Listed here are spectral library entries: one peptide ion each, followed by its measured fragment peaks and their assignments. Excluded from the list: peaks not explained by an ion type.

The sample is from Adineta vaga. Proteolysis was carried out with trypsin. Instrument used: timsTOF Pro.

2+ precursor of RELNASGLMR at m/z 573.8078
476.266  67 <y4>
556.321  64 <a5>
563.297  152 <y5>
564.803  100 <precursor-H2O++>
565.296  1000 <precursor-NH3++>
567.286  93 <b5-NH3>
584.314  130 <b5>
653.340  55 <b6-H2O>
711.339  123 <b7-NH3>
728.371  293 <b7>
813.464  215 <a8>
841.453  437 <b8>
843.452  53 <y8-H2O>
861.462  183 <y8>
944.497  137 <a9>
972.494  129 <b9>
990.503  181 <y9>
Confidence in the match: 99%

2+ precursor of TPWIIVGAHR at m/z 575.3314
256.145  54 <int(PW-CO)>
284.141  149 <int(PW)>
312.176  59 <y2>
383.214  23 <y3>
385.189  187 <b3>
397.224  36 <int(PWI)>
423.212  33 <y4-NH3>
440.238  226 <y4>
470.280  59 <a4>
476.276  21 <y8++>
498.273  145 <b4>
510.312  68 <int(PWII)>
524.809  137 <y9++>
539.307  611 <y5>
566.329  51 <precursor-H2O++>
566.811  18 <precursor-NH3++>
593.349  46 <b5-H2O>
611.359  37 <b5>
652.389  1000 <y6>
710.424  31 <b6>
748.450  52 <y7-NH3>
765.475  926 <y7>
951.553  396 <y8>
Confidence in the match: 99%

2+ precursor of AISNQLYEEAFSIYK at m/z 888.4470
202.081  261 <int(SN)>
272.161  172 <b3>
310.179  319 <y2>
330.140  527 <int(SNQ)>
356.196  207 <int(NQL)>
443.225  456 <int(ISNQ)>
497.232  229 <b5-NH3>
510.295  703 <y4>
514.264  960 <b5>
609.339  186 <b6-H2O>
610.324  377 <b6-NH3>
627.347  461 <b6>
657.362  735 <y5>
728.400  729 <y6>
790.410  353 <b7>
857.438  914 <y7>
879.448  347 <precursor-H2O++>
968.466  177 <y8-H2O>
986.484  768 <y8>
1149.547  884 <y9>
1150.545  1000 <y9 iso1>
1262.634  502 <y10>
Confidence in the match: 99%

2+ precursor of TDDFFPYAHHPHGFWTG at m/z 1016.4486
451.182  517 <a4>
479.178  501 <b4>
598.248  294 <a5>
608.229  188 <b5-H2O>
626.246  694 <b5>
703.827  634 <y12++>
704.322  903 <y6>
723.304  194 <b6>
801.368  1000 <y7>
850.900  234 <y14++>
908.409  294 <y15++>
928.403  533 <b15++>
938.426  351 <y8>
978.927  213 <b16++>
1007.431  292 <precursor-H2O++>
1007.938  472 <precursor-NH3++>
1406.638  395 <y12>
Confidence in the match: 99%